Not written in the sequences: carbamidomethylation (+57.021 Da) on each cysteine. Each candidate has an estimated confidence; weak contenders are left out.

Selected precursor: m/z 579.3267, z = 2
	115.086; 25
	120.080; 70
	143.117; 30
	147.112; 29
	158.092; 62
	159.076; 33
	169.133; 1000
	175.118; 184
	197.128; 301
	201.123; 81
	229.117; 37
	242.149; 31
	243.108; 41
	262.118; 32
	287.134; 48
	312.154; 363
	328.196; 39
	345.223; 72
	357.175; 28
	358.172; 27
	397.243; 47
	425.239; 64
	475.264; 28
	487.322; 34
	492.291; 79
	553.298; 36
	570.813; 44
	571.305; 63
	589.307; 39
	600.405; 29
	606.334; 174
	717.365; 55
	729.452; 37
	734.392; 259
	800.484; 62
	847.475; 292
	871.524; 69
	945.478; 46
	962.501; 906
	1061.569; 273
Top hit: TGQAAELGGLLK (90%)
Matched intensity: 8%
Cleavages seen: 7 of 11
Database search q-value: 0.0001
From protein: 26S proteasome non-ATPase regulatory subunit 11 (PSMD11, O00231)
Location: 60-71
Species: Homo sapiens
Ion assignments:
	115.086; 25 ?
	120.080; 70 ?
	143.117; 30 ?
	147.112; 29 y1
	158.092; 62 ?
	159.076; 33 b2
	169.133; 1000 ?
	175.118; 184 ?
	197.128; 301 ?
	201.123; 81 ?
	229.117; 37 ?
	242.149; 31 ?
	243.108; 41 ?
	262.118; 32 ?
	287.134; 48 b3
	312.154; 363 ?
	328.196; 39 ?
	345.223; 72 ?
	357.175; 28 ?
	358.172; 27 b4
	397.243; 47 ?
	425.239; 64 ?
	475.264; 28 ?
	487.322; 34 y5
	492.291; 79 ?
	553.298; 36 ?
	570.813; 44 parent-NH3++
	571.305; 63 ?
	589.307; 39 ?
	600.405; 29 y6
	606.334; 174 ?
	717.365; 55 ?
	729.452; 37 y7
	734.392; 259 ?
	800.484; 62 y8
	847.475; 292 ?
	871.524; 69 y9
	945.478; 46 ?
	962.501; 906 ?
	1061.569; 273 ?

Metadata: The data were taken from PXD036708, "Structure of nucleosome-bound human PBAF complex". Species sampled: Homo sapiens. Recorded for this sample: strain: Expi293F; material: purified recombinant PBAF complex bound to acetylated nucleosome; treatment: DSS cross-linking with ADP-BeF3. Protease for the digest: trypsin. Peptides were fragmented with HCD and the spectra were recorded on Q Exactive.